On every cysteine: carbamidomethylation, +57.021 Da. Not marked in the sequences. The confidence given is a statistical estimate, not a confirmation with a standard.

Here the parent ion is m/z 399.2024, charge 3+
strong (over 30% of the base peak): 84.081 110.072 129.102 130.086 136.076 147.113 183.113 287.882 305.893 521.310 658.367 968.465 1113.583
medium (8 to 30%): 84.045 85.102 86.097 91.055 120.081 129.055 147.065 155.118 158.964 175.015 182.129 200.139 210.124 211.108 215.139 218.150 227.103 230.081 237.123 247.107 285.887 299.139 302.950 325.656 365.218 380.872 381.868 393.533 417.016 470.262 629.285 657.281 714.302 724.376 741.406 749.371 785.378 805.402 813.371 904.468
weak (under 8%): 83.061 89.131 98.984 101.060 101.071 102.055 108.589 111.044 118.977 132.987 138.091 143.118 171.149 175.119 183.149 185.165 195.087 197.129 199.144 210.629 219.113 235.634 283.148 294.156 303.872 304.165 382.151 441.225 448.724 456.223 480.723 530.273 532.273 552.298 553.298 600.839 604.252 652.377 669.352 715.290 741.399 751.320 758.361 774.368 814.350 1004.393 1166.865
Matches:
  QVYM(+15.99)HGVFAK (almost certain)
Molecular formula: C55H82N14O14S | Share of listed intensity explained: 54% | Backbone bonds with an ion: 7 of 9
Marked peaks: {"84.05": "immonium Q-NH3", "84.08": "immonium K-NH3", "101.07": "a1", "110.07": "immonium H", "120.08": "immonium F", "129.10": "y1-H2O", "130.09": "y1-NH3", "136.08": "immonium Y", "147.11": "y1", "183.11": "y3++", "195.09": "int HG", "200.14": "a2", "210.12": "b2-H2O", "211.11": "b2-NH3", "218.15": "y2", "219.11": "int FA", "294.16": "int HGV", "304.17": "int GVF", "365.22": "y3", "441.23": "int HGVF", "480.72": "b8-H2O++", "521.31": "y5", "657.28": "b5-H2O", "658.37": "y6", "714.30": "b6-H2O", "715.29": "b6-NH3", "741.41": "y7-CH4SO", "805.40": "y7", "813.37": "b7-H2O", "814.35": "b7-NH3", "904.47": "y8-CH4SO", "968.47": "y8"}

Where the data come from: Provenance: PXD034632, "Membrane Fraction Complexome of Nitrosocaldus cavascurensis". The sample was sourced from Candidatus Nitrosocaldus cavascurensis. Sample conditions: material: cell membrane fraction; medium: freshwater medium with 1 mM ammonium chloride and 1 mM pyruvate; setting: bioreactor batch culture at 68 °C, pH 7.0; extract: n-dodecyl-beta-D-maltoside solubilized membrane proteins, blue-native PAGE gel bands. Digestion enzyme: trypsin. What were the spectra measured on? Q Exactive HF. Note that fragments of known charge are reported as if singly charged.